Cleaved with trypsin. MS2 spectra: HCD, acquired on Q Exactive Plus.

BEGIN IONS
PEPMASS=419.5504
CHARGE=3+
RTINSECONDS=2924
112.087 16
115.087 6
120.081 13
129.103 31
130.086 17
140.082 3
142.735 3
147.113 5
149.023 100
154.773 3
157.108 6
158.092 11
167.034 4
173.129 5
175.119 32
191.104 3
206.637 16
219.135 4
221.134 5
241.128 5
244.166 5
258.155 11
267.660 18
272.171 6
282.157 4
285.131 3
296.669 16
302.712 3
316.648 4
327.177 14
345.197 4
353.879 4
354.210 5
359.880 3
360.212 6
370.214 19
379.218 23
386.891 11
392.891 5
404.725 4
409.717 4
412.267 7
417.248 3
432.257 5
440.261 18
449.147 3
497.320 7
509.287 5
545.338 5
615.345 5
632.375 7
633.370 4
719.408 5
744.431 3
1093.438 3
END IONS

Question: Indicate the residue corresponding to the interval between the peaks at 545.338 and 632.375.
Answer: Subtraction gives 87.037, which matches the residue mass of serine (S) (87.032).

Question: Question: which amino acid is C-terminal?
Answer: Lysine [K].

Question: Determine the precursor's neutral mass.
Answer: The calculation (m/z − 1.00728) × 3 returns 1255.629 Da.

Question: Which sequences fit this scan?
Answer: TRS(ph)LSSLREK
How sure: 0.98

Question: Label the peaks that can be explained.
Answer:
| m/z | ion |
|---|---|
| 112.087 | immonium R-NH3 |
| 129.103 | y1-H2O |
| 130.086 | y1-NH3 |
| 147.113 | y1 |
| 241.128 | b2-NH3 |
| 258.155 | b2 |
| 327.177 | b3-H3PO4 |
| 360.212 | y6^2+ |
| 386.891 | parent-H3PO4^3+ |
| 432.257 | y3 |
| 440.261 | b4-H3PO4 |
| 545.338 | y4 |
| 615.345 | y5-NH3 |
| 632.375 | y5 |
| 719.408 | y6 |

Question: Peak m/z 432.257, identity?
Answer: It is y3 at m/z 432.257: the last 3 residues (REK), charge 1+.

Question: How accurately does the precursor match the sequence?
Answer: Calc. m/z 419.5501, error +0.6 ppm.

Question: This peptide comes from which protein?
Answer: Protein furry homolog-like (FRYL, O94915), residues 1976 to 1985.